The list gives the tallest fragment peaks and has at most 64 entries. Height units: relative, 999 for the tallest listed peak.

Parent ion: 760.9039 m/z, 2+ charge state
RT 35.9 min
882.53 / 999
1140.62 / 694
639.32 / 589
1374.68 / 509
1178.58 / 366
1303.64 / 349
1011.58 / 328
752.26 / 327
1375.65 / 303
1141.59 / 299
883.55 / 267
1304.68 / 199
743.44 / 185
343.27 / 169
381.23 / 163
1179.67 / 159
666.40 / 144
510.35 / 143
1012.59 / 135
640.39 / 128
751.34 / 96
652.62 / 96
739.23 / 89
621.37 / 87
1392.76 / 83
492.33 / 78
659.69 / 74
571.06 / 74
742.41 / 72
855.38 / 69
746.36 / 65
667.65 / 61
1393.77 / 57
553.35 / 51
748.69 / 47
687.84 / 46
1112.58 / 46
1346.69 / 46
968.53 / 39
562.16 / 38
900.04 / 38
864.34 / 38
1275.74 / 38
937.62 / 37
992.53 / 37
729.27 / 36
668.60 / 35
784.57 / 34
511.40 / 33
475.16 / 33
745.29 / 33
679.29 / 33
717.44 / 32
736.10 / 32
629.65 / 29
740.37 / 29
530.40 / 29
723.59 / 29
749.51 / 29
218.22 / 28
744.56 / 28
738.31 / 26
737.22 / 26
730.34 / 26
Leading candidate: SVRPLLTDEEYAK
Conf.: 0.99
PTMs: none; Theoretical neutral mass: 1519.7882 Da; Mass error: +3.3 ppm; Cleavages seen: 9 of 12; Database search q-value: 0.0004; Stretches of unproven order: V2-R3, P4-L5, T7-D8
Annotated peaks: 882.53 is b8, 1140.62 is b10, 639.32 is y5, 1374.68 is b12, 1178.58 is y10, 1303.64 is b11, 1011.58 is b9, 752.26 is parent-18^2, 1375.65 is b12 M+1, 1141.59 is b10 M+1, 883.55 is b8 M+1, 1304.68 is b11 M+1, 343.27 is b3, 381.23 is y3, 1179.67 is y10 M+1, 666.40 is b6, 510.35 is y4, 1012.59 is b9 M+1, 640.39 is y5 M+1, 652.62 is b11^2, 621.37 is y5-18, 492.33 is y4-18, 855.38 is y7, 553.35 is b5, 1112.58 is a10, 1346.69 is a12, 968.53 is y8, 1275.74 is a11, 511.40 is y4 M+1, 717.44 is y12^2, 218.22 is y2

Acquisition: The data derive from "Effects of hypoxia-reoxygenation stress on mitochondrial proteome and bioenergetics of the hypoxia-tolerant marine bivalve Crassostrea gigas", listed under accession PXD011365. Species of origin: Magallana gigas. The sample: material: gill mitochondria. Cleavage enzyme: trypsin. Fragmented by CID. Expect fragment mass errors of up to 0.5 m/z.